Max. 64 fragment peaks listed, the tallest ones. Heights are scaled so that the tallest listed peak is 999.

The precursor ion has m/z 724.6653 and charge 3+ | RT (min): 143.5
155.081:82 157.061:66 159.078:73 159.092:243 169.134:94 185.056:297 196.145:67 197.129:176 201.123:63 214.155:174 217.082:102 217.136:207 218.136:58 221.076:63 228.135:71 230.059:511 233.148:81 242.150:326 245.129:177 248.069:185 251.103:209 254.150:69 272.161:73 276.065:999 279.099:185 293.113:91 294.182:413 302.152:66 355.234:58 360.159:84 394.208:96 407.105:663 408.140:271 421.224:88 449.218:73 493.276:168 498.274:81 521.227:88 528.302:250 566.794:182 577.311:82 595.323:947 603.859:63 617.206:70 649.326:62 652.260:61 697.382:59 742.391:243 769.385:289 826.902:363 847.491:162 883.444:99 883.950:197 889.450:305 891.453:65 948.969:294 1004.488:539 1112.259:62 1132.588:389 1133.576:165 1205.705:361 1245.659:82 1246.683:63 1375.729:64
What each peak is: {"y2+ +FK": 294.182, "y4+ +GF": 498.274, "y5+ +P": 595.323, "y6+ +F": 742.391, "y7+ +F": 889.450, "y8+ +D": 1004.488, "y9+ +K": 1132.588, "y9++": 566.794, "y10+ +I": 1245.659, "y12++ +YE": 769.385, "y13++ +D": 826.902, "y14++ +I": 883.444, "y15++ +M": 948.969, "b2+ +C[Carbamidomethyl]D": 276.065, "b3+ +M": 407.105, "b5-H2O+": 617.206, "a2+": 248.069, "internal-PG": 155.081, "internal-FP": 245.129, "internal-DY-CO": 251.103, "internal-DY": 279.099, "internal-YE": 293.113, "internal-FPG": 302.152, "internal-DMI": 360.159, "internal-DYE": 408.140, "internal-FFPG": 449.218, "internal-IDYE": 521.227, "y14++ iso1": 883.950}
Peptide call: C[Carbamidomethyl]DMIDYEIKDFFPGFFK
Reliability: firm
Elemental formula: C103H142N20O28S2
Mass error: -0.1 ppm
Intensity explained: 62%
Protein: glutathione transferase (NEMVEDRAFT_v1g226731, A7S182)
Protein positions: 97-113
Taxon: Nematostella vectensis
Neutral mass: 2170.974 Da
Peptide ends: one end was not made by the enzyme
Stretches of unproven order: C1-D2, Y6-E7, G14-F15, F16-K17

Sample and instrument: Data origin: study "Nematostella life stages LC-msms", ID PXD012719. Sample: Nematostella vectensis. The digestion used trypsin. Instrument: Q Exactive (fragmentation by HCD).